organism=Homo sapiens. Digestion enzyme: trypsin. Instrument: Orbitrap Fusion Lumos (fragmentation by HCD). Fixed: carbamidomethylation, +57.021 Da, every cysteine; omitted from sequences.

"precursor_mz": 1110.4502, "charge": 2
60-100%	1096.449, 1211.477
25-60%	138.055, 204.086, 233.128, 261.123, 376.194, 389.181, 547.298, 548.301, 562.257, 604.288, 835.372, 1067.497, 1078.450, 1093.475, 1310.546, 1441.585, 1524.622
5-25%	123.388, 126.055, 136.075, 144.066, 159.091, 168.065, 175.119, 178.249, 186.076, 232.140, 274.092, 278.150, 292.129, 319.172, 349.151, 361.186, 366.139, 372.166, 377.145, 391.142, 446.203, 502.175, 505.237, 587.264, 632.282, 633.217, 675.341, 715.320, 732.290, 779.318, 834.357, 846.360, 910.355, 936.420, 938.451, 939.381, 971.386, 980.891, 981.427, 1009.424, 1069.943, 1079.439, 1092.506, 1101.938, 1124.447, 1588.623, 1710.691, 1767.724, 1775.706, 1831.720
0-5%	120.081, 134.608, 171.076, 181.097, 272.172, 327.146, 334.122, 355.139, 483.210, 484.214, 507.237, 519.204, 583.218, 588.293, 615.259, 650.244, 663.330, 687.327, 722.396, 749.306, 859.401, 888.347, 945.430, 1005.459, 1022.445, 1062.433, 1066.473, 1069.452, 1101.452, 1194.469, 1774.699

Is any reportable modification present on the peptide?
Modified: yes (oxidation on M6).

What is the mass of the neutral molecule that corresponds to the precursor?
First m/z − 1.00728, then × 2: 2218.886 Da.

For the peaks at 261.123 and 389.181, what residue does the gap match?
The separation is 128.058, consistent with glutamine (Q) at residue mass 128.059.

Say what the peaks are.
imm(Y) 136.075
imm(W) 159.091
y1 175.119
y2 232.140
a2 233.128
b2 261.123
int(YQ) 292.129
y3 319.172
int(WM[Oxidation]) 334.122
int(YQG) 349.151
a3 361.186
int(QGW) 372.166
y4 376.194
b3 389.181
int(GWM[Oxidation]) 391.142
b4 446.203
y5 505.237
int(QGWM[Oxidation]) 519.204
y6 562.257
a5 604.288
b5-17 615.259
b5 632.282
y7 675.341
b6-64 715.320
b6 779.318
y8 835.372
b7-64 846.360
b7 910.355
y9 936.420
b8-64 945.430
y17-18^2 971.386
a8 981.427
b8 1009.424
prec-64^2 1078.450
y10 1096.449
prec-18^2 1101.452
prec-17^2 1101.938
b9 1124.447
y11 1211.477
y12 1310.546
y13 1441.585
y14-64 1524.622
y14 1588.623
y15-64 1710.691
y16-64 1767.724
y15 1774.699
y15 M+1 1775.706
y16 1831.720

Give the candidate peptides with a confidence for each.
PYQGWM[Oxidation]MVDCTCLGEGSGR, 0.99

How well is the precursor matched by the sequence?
The mass error is -2.1 ppm, as the calculated m/z is 1110.4525.

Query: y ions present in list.
y1, y2, y3, y4, y5, y6, y7, y8, y9, y10, y11, y12, y13, y14, y15 and y16.